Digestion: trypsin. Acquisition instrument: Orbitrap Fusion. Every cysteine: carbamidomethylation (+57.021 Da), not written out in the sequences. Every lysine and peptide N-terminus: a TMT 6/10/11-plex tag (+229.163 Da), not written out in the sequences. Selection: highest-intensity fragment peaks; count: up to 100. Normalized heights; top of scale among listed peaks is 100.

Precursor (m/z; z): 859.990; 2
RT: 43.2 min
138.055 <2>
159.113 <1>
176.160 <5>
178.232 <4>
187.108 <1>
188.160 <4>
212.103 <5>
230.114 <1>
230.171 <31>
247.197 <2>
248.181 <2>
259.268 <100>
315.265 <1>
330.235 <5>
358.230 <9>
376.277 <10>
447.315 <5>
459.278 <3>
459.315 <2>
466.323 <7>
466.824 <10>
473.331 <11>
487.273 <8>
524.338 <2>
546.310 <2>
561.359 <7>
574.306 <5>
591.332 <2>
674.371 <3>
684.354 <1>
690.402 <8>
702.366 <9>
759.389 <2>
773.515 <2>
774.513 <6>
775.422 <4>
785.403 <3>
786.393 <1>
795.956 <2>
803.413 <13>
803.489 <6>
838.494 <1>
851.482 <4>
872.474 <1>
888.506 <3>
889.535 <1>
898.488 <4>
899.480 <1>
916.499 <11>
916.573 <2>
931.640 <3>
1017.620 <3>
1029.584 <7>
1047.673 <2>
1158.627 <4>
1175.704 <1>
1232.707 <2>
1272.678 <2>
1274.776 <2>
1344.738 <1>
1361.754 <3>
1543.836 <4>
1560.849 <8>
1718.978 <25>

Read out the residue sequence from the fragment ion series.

The precursor at m/z 859.990, charge 2+, has a neutral mass of 1717.965 Da.

Here is the y series, read from the C-terminus and starting from water plus a proton (19.018):
y1 376.277: +357.259 = K(+229.16)
y2 447.315: +71.038 = A
y3 561.359: +114.044 = N
y4 690.402: +129.043 = E
y5 803.489: +113.087 = L/I
y6 916.573: +113.084 = L/I
y7 1017.620: +101.047 = T
y9 1232.707: +215.087 = perhaps N + T, or Q + S (order unknown)
y10 1361.754: +129.047 = E
Whole peptide (MH+) minus the last y ion: 357.22 = Q with the terminal +229.16

b fragments, read from the N-terminus, starting with one proton (1.007):
b1 358.230: +357.223 = Q with the terminal +229.16
b2 487.273: +129.043 = E
b3 574.306: +87.033 = S
b4 702.366: +128.060 = Q
b5 803.413: +101.047 = T
b6 916.499: +113.086 = L/I
b7 1029.584: +113.085 = L/I
b8 1158.627: +129.043 = E
b9 1272.678: +114.051 = N
Remainder from the last b ion to MH+ minus water: 428.28 = perhaps A + K(+229.16) (order unknown)

Record: peptide QESQTLIENAK, matched; mass 1717.962 Da, calculated. The steps do not tell L from I, so the letters chosen there are not shown by the ladders.

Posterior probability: 99%
Peaks accounted for:
230.171 → tag ion
1718.978 → parent
803.413 → b5
916.499 → b6
376.277 → y1
358.230 → b1
702.366 → b4
487.273 → b2
690.402 → y4
561.359 → y3
1029.584 → b7
803.489 → y5
330.235 → a1
574.306 → b3
447.315 → y2
1158.627 → b8
775.422 → a5
851.482 → parent-17^2
898.488 → b6-18
785.403 → b5-18
459.278 → a2
1017.620 → y7
674.371 → a4
888.506 → a6
1361.754 → y10
1232.707 → y9
916.573 → y6
1272.678 → b9
546.310 → a3
684.354 → b4-18
899.480 → b6-17
786.393 → b5-17
1344.738 → y10-17